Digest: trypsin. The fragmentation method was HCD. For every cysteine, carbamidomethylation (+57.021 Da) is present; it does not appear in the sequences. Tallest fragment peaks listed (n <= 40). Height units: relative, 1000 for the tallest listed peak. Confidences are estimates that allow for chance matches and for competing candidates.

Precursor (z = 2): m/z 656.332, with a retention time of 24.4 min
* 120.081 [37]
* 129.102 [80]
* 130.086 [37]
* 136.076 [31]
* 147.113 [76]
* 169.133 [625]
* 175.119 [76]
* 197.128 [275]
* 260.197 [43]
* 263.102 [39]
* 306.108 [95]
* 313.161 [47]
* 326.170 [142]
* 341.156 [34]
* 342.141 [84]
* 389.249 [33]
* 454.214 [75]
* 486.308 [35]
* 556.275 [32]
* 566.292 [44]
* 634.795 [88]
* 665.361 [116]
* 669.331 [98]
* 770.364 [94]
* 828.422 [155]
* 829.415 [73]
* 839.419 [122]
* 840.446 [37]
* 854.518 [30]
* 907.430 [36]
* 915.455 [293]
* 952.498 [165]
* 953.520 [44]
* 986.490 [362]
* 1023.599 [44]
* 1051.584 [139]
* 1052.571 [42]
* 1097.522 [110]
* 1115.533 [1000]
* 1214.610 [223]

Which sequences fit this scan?
PVQ[Deamidated]ASYFETLR
How sure: 99%
Alternative assignments: none

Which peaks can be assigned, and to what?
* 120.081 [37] imm F
* 129.102 [80] unassigned
* 130.086 [37] unassigned
* 136.076 [31] imm Y
* 147.113 [76] unassigned
* 169.133 [625] a2
* 175.119 [76] y1
* 197.128 [275] b2
* 260.197 [43] unassigned
* 263.102 [39] unassigned
* 306.108 [95] unassigned
* 313.161 [47] unassigned
* 326.170 [142] b3
* 341.156 [34] unassigned
* 342.141 [84] unassigned
* 389.249 [33] y3
* 454.214 [75] unassigned
* 486.308 [35] unassigned
* 556.275 [32] unassigned
* 566.292 [44] unassigned
* 634.795 [88] unassigned
* 665.361 [116] y5
* 669.331 [98] unassigned
* 770.364 [94] unassigned
* 828.422 [155] y6
* 829.415 [73] unassigned
* 839.419 [122] unassigned
* 840.446 [37] unassigned
* 854.518 [30] unassigned
* 907.430 [36] unassigned
* 915.455 [293] y7
* 952.498 [165] unassigned
* 953.520 [44] unassigned
* 986.490 [362] y8
* 1023.599 [44] unassigned
* 1051.584 [139] unassigned
* 1052.571 [42] unassigned
* 1097.522 [110] y9-H2O
* 1115.533 [1000] y9
* 1214.610 [223] y10

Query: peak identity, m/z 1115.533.
m/z 1115.533 is y9: the last 9 residues (QASYFETLR), charge 1+.